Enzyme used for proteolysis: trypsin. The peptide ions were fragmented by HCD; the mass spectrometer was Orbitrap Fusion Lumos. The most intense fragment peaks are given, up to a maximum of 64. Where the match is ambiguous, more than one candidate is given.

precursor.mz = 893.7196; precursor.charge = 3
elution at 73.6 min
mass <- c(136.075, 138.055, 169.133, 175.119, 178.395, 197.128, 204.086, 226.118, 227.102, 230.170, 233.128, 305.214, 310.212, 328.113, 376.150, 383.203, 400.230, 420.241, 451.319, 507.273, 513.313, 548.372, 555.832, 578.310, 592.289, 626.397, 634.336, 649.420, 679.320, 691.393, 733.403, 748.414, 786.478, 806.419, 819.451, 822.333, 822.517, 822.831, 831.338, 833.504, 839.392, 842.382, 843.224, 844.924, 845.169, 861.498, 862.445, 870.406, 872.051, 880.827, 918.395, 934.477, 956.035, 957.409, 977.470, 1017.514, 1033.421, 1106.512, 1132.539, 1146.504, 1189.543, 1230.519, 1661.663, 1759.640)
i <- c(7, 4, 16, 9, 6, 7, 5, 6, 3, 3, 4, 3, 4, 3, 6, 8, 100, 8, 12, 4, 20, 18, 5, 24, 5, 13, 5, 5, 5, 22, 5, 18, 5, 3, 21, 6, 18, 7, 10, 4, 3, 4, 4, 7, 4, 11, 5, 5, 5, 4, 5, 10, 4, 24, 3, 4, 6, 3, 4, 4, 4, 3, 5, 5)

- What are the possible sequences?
  (+304.21)-DSALQDT(+79.97)DDS(+79.97)DDDPVLIPGAR
Reliability: 99%
Alternative assignments: none in contention

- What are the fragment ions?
  175.12,y1
400.23,y4
513.31,y5
626.40,y6
822.52,y8
420.24,b1
507.27,b2
578.31,b3
691.39,b4
819.45,b5
934.48,b6
1230.52,b8
383.20,y4-NH3
1017.51,b7-H3PO4
1132.54,b8-H3PO4
1759.64,b13-H3PO4
169.13,int. PV-CO
197.13,int. PV
226.12,int. PGA
310.21,int. PVL
328.11,int. DDP
305.21,cleaved tag